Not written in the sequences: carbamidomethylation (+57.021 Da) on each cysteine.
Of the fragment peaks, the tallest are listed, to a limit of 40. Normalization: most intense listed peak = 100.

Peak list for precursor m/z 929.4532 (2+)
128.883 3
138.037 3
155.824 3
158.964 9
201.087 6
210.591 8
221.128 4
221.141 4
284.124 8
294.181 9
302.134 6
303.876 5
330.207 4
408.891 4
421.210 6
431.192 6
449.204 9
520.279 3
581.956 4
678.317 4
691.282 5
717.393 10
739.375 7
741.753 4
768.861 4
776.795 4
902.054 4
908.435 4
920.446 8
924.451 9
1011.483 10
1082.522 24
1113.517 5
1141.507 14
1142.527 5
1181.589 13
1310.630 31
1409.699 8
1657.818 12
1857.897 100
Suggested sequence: not identified

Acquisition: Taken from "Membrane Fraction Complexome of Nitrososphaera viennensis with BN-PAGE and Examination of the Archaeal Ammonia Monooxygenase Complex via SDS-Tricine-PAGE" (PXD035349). The sample was obtained from Nitrososphaera viennensis EN76. Membrane fractions were isolated by ultracentrifugation, solubilised with DDM and separated by 3-12% BN-PAGE or 15% SDS-Tricine-PAGE. Gel bands were reduced, alkylated and digested with trypsin, chymotrypsin or GluC, then desalted on C18 StageTips. Analysis by nanoLC-MS/MS on a Q Exactive HF-X with HCD. Protease: trypsin. Fragment m/z values are singly charged equivalents where a charge could be assigned, and as recorded otherwise.